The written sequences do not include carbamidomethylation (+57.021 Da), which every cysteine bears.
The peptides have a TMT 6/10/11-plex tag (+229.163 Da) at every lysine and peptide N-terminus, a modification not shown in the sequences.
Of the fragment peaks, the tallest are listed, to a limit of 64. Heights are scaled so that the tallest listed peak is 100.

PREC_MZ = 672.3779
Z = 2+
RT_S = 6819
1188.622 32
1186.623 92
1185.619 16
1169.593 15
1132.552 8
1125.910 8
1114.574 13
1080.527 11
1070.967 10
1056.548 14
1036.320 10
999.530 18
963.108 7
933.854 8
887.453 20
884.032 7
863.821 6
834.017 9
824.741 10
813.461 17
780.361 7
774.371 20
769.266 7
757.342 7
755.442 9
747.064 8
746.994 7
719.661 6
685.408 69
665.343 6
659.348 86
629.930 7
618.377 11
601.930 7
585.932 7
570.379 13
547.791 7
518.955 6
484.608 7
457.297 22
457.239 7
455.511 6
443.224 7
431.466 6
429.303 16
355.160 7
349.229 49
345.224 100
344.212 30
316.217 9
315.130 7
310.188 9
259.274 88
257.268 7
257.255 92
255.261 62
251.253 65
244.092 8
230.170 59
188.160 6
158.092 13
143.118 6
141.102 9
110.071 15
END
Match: NLIDAGADGLR
Assignment confidence: near certain
Alternative assignments: none close
Modifications: only the fixed ones
Monoisotopic mass: 1342.7408 Da
Precursor mass error: +0.4 ppm
Intensity explained: 40%
Cleavages seen: 7 of 10
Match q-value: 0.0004
Taxon: Mytilus galloprovincialis
Measured neutral mass: 1342.741 Da
Peak annotations: y3 at 345.224; y7 at 659.348; y8 at 774.371; y9 at 887.453; b1 at 344.212; b2 at 457.297; b3 at 570.379; b4 at 685.408; b6 at 813.461; b8 at 999.530; b9 at 1056.548; y1-NH3 at 158.092; y4-NH3 at 443.224; y8-NH3 at 757.342; a1 at 316.217; a2 at 429.303; DAG internal at 244.092; DAGA internal at 315.130; tag ion at 230.170

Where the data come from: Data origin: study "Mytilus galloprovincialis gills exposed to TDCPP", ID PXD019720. Sample origin: Mytilus galloprovincialis. Enzyme: trypsin. Instrument | LTQ Orbitrap Elite.